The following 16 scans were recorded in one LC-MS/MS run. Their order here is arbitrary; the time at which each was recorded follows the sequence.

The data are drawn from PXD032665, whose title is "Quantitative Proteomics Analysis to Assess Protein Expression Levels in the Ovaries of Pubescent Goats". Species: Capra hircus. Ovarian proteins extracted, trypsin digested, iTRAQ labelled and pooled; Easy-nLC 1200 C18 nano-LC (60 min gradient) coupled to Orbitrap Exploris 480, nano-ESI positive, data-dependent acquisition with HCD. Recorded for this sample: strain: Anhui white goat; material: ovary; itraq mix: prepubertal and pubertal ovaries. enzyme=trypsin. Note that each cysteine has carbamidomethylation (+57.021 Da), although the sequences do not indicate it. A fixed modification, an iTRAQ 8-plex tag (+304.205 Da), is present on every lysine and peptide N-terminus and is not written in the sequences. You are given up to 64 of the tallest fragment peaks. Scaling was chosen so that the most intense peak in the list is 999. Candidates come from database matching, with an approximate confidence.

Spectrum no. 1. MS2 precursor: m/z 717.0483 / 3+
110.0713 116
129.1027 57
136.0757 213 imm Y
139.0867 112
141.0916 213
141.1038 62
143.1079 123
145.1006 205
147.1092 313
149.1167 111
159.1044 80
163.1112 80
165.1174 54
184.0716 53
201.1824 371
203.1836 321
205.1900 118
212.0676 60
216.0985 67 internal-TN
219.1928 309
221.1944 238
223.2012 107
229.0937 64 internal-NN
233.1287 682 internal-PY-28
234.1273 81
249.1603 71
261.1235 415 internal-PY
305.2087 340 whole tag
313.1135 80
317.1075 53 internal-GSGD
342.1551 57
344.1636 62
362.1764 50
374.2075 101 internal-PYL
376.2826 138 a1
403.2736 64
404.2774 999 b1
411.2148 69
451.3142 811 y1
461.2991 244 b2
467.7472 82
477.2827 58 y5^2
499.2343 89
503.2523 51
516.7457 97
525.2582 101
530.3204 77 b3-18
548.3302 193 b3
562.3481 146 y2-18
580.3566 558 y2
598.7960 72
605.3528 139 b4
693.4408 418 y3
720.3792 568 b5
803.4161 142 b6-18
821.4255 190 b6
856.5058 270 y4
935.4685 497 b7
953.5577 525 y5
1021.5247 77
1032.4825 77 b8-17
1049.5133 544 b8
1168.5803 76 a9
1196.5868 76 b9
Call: VGSGDTNNFPYLEK (confidence 99%)
RT: 42.5 min

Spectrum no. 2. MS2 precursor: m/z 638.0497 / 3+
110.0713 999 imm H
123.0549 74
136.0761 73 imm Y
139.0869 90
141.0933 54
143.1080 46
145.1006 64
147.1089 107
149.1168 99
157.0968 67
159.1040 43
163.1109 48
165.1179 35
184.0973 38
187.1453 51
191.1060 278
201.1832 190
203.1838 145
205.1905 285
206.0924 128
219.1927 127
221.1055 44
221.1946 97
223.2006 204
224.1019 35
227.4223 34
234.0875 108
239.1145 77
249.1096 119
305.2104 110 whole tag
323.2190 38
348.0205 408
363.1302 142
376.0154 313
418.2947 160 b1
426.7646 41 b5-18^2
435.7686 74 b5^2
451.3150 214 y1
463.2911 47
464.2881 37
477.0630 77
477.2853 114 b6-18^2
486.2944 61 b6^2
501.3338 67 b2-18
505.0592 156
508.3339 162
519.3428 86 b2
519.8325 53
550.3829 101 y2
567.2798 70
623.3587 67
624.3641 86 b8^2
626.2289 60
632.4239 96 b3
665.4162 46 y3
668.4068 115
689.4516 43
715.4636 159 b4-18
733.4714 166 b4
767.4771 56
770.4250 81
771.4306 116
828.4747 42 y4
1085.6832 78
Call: ITLTHTLYDVK (confidence 99%)
RT: 42.9 min

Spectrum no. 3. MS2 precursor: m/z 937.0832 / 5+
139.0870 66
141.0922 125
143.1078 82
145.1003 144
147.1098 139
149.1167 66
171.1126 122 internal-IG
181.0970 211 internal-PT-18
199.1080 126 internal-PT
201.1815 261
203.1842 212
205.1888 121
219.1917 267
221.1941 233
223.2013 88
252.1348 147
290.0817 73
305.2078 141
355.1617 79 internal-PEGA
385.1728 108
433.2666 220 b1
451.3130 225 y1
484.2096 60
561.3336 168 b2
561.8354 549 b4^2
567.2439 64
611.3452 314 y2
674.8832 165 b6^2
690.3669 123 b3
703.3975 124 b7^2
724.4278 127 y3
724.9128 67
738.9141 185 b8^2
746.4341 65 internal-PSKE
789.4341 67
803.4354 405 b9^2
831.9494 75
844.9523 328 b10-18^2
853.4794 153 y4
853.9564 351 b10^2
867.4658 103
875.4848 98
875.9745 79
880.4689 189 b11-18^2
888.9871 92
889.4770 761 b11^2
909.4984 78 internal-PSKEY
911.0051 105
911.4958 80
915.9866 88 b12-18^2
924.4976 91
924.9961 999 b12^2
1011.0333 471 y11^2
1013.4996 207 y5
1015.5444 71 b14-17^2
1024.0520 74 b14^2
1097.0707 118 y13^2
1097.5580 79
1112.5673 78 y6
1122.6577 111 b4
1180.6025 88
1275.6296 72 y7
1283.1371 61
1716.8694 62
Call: QQEKPEGAETAAPTANGSIGDPSKEYVCELCK (confidence 99%)
RT: 37.8 min

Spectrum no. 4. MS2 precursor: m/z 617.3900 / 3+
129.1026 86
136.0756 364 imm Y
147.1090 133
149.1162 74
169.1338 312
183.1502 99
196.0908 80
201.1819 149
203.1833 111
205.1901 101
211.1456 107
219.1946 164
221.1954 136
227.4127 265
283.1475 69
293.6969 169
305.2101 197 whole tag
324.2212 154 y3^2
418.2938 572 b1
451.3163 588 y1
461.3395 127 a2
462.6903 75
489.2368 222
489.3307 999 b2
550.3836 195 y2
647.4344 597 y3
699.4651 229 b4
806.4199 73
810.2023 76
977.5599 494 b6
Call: LAPIYDLIPVK (confidence 99%)
RT: 57.7 min

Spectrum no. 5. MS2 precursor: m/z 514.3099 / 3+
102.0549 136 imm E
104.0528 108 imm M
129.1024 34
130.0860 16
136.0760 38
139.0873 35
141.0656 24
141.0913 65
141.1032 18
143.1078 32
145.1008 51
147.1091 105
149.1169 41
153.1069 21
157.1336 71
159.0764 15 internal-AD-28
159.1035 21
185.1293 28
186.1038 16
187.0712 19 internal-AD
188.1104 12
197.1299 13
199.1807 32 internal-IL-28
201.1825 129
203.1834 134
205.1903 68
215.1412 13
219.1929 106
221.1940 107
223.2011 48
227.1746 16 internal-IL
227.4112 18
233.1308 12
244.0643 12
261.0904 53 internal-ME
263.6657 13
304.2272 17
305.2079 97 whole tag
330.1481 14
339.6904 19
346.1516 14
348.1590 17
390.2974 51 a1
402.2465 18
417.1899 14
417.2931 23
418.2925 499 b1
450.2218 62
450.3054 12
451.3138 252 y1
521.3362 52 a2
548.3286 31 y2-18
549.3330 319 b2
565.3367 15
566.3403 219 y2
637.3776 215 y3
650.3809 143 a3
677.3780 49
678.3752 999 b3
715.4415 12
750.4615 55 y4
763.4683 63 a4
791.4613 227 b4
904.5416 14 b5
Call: LMEILADK (confidence 99%)
RT: 56.5 min

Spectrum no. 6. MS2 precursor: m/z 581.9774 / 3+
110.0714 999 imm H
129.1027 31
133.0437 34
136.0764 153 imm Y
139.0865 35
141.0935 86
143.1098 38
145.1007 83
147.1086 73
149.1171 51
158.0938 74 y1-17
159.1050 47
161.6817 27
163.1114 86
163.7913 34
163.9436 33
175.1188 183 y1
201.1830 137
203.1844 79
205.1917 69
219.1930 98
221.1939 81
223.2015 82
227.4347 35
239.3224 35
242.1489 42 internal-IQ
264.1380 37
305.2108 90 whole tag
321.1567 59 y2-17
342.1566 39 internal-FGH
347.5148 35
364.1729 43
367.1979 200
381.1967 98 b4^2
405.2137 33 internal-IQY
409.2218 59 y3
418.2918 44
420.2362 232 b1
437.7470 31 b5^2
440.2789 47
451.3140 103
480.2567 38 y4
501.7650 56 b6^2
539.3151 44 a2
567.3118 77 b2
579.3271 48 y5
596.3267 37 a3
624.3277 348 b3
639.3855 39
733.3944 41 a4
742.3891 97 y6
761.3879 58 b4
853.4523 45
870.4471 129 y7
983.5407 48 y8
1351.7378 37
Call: DFGHIQYVAAYR (confidence 99%)
RT: 38.9 min

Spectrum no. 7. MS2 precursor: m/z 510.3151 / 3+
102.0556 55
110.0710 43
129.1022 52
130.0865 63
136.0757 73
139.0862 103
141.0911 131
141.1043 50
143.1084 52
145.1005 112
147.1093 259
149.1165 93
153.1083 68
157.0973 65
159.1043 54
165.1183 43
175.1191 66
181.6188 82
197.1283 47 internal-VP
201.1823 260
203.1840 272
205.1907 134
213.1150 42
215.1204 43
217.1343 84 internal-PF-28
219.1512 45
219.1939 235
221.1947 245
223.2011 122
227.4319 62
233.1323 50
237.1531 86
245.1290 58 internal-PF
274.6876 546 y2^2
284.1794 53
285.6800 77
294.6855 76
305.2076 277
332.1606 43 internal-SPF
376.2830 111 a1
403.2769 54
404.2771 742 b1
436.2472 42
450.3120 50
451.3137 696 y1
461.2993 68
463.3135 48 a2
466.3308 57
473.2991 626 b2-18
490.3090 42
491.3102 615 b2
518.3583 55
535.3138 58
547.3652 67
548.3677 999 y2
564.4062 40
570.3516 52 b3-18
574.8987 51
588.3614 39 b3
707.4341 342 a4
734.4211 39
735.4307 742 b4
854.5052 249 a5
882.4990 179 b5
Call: VSPFFVPK (confidence 99%)
RT: 47.5 min

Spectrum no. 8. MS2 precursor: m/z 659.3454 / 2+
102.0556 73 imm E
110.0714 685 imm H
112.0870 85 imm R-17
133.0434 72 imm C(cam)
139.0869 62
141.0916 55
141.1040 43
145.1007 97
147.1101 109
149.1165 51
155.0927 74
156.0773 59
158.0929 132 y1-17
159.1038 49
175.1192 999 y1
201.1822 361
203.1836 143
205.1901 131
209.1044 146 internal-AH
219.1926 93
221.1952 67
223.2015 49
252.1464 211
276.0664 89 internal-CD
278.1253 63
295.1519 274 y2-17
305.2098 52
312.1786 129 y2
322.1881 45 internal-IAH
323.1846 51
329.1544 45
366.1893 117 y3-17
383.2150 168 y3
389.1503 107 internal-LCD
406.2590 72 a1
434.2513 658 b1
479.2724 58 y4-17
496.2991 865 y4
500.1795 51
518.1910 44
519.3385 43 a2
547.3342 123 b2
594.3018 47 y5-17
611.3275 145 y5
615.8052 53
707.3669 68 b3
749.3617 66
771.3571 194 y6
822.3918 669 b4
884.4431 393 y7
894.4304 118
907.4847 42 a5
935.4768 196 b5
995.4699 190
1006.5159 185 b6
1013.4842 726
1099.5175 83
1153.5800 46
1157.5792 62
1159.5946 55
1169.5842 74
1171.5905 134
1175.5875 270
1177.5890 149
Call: ELCDIAHR (confidence 99%)
RT: 29.4 min

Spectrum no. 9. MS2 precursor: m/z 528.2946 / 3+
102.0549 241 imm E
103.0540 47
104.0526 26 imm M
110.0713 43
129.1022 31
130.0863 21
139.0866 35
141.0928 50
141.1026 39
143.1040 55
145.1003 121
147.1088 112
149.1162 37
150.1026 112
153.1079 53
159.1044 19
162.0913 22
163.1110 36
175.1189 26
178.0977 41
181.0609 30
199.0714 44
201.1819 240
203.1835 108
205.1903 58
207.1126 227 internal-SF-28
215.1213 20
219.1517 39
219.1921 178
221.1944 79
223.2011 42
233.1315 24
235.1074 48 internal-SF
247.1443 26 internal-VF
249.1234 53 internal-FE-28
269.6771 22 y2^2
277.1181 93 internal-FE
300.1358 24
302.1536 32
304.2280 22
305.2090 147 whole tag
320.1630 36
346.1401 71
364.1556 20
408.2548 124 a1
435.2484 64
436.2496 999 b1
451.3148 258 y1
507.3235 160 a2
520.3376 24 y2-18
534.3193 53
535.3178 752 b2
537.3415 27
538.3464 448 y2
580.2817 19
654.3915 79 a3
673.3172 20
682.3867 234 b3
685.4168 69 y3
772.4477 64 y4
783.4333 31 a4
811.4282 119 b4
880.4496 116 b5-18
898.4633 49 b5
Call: MVFESFSK (confidence 99%)
RT: 44.7 min

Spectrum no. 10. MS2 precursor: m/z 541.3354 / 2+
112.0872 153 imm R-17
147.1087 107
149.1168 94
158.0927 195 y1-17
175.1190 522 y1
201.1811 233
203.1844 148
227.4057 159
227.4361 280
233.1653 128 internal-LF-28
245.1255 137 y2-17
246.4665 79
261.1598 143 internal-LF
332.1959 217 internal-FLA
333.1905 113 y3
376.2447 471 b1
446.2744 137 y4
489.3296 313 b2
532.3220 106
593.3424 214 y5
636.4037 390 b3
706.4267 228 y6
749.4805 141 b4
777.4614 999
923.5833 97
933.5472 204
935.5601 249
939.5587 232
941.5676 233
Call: ALFLASR (confidence 95%)
RT: 42.0 min

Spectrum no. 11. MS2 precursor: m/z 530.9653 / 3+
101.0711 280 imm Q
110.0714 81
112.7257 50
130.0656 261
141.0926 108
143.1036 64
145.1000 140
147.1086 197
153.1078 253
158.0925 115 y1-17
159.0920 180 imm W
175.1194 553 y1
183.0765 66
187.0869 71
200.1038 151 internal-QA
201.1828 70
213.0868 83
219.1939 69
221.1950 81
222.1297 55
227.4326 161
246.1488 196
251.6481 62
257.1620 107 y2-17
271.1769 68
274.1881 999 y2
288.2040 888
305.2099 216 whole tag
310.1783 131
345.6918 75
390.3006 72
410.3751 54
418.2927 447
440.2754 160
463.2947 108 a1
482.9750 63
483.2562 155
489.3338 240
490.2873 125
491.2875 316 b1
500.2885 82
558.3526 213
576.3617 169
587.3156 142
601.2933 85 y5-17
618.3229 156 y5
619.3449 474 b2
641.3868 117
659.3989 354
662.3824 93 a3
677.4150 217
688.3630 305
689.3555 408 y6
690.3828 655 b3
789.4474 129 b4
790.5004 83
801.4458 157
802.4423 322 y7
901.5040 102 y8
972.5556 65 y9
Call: WQAVLAQTDVR (confidence 99%)
Likely co-fragmented peptide: IASTILTSPDLR, 3+, precursor 530.98. Ions: y2 288.20, b2 489.33, b3 576.36, y5 587.32, b4 677.42, y6 688.36, b5 790.50, y7 801.45
RT: 50.1 min

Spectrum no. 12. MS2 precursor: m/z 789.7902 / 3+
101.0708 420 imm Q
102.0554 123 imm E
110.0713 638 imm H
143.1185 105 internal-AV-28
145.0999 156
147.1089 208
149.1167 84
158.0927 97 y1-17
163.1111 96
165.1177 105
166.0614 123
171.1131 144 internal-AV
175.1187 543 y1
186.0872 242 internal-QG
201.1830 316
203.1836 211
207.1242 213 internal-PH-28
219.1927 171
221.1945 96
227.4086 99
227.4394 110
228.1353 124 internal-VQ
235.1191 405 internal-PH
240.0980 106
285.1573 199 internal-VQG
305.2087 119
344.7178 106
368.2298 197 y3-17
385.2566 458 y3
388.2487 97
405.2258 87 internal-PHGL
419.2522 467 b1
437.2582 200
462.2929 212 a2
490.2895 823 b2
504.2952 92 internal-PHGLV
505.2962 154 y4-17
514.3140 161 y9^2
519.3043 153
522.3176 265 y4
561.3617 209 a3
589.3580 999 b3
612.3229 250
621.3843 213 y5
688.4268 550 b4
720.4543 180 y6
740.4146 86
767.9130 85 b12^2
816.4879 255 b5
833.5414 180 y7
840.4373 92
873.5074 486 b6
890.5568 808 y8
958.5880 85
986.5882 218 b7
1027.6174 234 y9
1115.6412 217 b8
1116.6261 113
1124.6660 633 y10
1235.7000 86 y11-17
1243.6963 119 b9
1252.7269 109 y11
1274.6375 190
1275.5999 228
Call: NAVVQGLEQPHGLVVHPLR (confidence 99%)
RT: 42.0 min

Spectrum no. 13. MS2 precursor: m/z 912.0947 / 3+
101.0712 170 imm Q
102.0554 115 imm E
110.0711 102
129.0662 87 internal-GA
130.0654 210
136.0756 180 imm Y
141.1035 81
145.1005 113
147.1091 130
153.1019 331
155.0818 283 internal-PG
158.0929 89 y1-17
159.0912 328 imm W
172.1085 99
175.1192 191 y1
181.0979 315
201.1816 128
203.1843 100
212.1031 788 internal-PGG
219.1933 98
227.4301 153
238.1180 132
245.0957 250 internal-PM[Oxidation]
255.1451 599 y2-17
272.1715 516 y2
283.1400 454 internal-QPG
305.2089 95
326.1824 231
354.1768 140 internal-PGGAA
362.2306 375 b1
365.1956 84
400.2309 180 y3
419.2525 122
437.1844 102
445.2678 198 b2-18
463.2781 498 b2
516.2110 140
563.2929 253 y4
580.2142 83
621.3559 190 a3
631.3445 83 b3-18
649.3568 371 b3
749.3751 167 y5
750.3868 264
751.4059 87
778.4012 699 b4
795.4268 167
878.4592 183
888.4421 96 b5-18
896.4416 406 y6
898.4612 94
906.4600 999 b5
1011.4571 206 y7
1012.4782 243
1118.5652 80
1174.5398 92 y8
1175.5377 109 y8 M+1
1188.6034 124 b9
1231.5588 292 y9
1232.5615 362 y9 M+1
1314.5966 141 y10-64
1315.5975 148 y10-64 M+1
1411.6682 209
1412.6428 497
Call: GTWEQPGGAAPM[Oxidation]GYDFWYQPR (confidence 99%)
RT: 49.9 min

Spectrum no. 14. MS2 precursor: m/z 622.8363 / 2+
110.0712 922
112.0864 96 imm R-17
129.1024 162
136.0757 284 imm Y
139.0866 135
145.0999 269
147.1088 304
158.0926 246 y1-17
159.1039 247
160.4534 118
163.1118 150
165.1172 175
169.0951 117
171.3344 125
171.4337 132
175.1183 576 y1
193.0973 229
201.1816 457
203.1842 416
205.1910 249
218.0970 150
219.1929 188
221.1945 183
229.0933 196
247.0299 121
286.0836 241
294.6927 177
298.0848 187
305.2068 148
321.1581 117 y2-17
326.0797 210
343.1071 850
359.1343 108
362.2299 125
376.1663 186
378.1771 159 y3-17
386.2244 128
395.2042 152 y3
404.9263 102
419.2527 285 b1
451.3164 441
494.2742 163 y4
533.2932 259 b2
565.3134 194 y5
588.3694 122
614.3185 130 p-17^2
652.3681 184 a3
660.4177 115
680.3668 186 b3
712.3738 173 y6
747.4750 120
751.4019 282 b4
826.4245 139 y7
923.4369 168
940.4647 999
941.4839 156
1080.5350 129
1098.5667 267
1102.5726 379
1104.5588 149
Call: NNFAVGYR (confidence 99%)
RT: 31.3 min

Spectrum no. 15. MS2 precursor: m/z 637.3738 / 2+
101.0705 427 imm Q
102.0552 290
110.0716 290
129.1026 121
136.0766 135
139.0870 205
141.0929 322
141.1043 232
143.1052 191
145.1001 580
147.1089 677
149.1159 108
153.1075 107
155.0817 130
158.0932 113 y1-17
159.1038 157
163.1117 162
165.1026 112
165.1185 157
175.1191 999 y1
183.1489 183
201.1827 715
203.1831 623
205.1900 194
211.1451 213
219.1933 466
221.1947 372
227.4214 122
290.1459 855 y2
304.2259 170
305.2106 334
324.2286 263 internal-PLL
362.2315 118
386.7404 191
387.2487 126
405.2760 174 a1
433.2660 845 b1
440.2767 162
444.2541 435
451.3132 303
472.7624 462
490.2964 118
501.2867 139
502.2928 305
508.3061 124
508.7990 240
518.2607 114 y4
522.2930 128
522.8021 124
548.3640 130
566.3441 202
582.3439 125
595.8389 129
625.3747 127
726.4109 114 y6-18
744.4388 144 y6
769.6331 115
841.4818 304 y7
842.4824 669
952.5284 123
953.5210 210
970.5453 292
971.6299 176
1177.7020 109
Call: QPLLLDDR (confidence 98%)
RT: 37.8 min

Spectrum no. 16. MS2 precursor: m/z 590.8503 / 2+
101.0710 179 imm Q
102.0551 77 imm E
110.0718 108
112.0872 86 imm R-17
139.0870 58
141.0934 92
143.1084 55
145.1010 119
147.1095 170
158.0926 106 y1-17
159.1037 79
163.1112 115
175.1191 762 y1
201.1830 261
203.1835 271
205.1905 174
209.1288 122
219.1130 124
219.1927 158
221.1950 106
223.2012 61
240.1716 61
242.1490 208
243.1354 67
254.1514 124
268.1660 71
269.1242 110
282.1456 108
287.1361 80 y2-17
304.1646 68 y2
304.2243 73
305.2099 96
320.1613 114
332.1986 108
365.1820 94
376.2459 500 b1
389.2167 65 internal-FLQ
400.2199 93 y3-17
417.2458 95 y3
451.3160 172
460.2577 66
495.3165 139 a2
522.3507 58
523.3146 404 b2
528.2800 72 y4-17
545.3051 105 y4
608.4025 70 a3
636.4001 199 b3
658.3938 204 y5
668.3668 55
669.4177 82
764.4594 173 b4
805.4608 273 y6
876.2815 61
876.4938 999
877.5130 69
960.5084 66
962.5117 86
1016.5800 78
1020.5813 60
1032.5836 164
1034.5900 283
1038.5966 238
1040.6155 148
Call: AFLQLER (confidence 99%)
RT: 41.8 min